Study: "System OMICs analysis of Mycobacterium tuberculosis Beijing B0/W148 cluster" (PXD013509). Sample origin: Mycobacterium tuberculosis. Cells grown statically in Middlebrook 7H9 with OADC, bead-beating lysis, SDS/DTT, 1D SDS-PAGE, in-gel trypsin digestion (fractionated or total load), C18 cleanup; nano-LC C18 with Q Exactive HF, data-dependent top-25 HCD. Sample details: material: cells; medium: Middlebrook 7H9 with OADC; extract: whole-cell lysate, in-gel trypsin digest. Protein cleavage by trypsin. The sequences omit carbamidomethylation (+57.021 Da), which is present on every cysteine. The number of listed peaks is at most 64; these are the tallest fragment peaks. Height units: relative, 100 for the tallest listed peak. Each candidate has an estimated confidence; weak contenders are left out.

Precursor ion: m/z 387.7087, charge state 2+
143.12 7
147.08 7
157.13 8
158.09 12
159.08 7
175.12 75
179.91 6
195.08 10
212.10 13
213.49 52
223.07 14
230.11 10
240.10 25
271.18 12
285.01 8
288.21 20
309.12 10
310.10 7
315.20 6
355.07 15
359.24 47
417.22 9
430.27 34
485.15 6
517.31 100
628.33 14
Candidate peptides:
* EQSAAIR - 99%
Elemental formula: C31H55N11O12
Source protein: Nucleoid-associated protein Lsr2 (lsr2, P9WIP7)
Protein's organism: Mycobacterium tuberculosis
Ions assigned:
ion	m/z
y1	175.12
y2	288.21
y3	359.24
y4	430.27
y5	517.31
y1-17	158.09
y2-17	271.18
y6-17	628.33
b2-18	240.10
a2	230.11
internal-SA	159.08